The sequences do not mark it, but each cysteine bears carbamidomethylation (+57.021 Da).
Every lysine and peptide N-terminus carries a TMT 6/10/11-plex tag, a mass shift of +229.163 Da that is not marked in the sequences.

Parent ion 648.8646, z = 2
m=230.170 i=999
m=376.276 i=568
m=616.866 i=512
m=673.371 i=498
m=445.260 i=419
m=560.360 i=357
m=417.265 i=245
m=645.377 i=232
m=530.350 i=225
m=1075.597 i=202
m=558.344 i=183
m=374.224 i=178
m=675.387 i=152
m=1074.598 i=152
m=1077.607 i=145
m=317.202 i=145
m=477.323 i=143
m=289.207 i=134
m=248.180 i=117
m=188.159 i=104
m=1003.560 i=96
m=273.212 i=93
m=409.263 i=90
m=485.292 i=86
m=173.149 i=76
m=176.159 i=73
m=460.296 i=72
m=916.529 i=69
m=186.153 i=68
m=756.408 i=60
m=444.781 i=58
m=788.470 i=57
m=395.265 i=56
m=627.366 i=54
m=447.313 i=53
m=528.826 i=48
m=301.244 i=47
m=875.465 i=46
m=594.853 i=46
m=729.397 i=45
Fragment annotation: 376.276 is y1 | 477.323 is y2 | 317.202 is b1 | 374.224 is b2 | 445.260 is b3 | 558.344 is b4 | 673.371 is b5 | 460.296 is y2-NH3 | 560.360 is y3-CH4SO | 675.387 is y4-CH4SO | 788.470 is y5-CH4SO | 916.529 is y7-CH4SO | 756.408 is b6-CH4SO | 289.207 is a1 | 417.265 is a3 | 530.350 is a4 | 645.377 is a5 | 616.866 is parent-CH4SO++ | 230.170 is intact tag
Leading candidate: SGAIDM(ox)TK, probability 99%
Modifications: oxidation on M6 | Molecular formula: C49[13C]8H99N11[15N]2O18S | Cleavages seen: 7 of 7 | Source protein: Ankyrin-2 (Ank2, Q8C8R3) | Residues: 3071-3078 | Organism: Mus musculus | Measured neutral mass: 1295.715 Da | Residues whose order the peaks leave open: none

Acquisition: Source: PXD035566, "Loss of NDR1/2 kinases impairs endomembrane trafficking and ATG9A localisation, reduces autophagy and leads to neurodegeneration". Sampled organism(s): Mus musculus. Conditions of this sample: strain: C57BL/6J background; material: hippocampus; time: postnatal day 20; extract: total proteome (phospho-enrichment flow-through), high-pH reversed-phase fraction; tmt mix: 5 control and 5 Ndr1/2 double knockout hippocampi; fraction: high-pH fraction 4. Digestion protease: trypsin. Spectra were acquired by HCD fragmentation; the instrument was Orbitrap Eclipse.